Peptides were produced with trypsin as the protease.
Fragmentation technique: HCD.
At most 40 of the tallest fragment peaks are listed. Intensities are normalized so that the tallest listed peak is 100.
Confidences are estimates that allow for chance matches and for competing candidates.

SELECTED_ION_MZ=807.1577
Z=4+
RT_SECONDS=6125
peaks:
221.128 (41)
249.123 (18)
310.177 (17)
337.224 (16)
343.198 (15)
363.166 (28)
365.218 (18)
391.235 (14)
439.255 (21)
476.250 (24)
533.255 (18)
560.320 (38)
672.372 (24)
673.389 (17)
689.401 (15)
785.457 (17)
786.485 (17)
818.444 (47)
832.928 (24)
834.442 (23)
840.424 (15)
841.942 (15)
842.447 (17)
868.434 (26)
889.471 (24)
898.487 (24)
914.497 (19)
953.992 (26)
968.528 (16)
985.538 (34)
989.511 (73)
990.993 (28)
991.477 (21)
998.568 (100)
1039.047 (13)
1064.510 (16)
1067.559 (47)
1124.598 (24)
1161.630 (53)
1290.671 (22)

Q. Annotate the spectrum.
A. y8 at 998.568 | y9 at 1161.630 | a2 at 221.128 | y4 at 560.320 | b9 at 985.538 | b3 at 363.166 | b6 at 672.372 | b4 at 476.250 | y10 at 1290.671 | PVLE internal at 439.255 | b8 at 914.497 | b2 at 249.123 | y6 at 786.485 | y2 at 310.177 | b7 at 785.457 | y17^2+ at 1064.510 | PDLIHI internal at 689.401

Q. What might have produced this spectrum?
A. TFNLPVLEALFSDVNM[+15.9949]QEYPDLIHIYK, probability 0.99